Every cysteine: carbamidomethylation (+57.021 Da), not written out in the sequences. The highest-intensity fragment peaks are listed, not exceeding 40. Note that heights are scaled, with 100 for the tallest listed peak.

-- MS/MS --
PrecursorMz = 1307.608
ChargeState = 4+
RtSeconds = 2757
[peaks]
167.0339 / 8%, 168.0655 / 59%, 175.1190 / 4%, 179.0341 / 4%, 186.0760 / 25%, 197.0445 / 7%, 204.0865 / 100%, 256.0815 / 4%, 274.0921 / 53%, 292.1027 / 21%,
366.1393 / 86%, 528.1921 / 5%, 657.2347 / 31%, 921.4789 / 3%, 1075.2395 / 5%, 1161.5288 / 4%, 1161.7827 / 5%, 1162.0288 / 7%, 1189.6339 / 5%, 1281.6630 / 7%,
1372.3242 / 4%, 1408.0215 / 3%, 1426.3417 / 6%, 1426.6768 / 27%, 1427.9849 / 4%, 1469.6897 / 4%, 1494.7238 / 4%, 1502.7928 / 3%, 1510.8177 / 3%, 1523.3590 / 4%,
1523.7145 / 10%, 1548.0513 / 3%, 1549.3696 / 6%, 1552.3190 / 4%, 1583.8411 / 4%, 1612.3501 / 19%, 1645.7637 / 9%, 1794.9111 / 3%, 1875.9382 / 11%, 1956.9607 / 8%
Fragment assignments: none made
Best hit: no confident match

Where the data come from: Conditions of this sample: material: plasma. Protease for the digest: trypsin. The fragments were produced by HCD.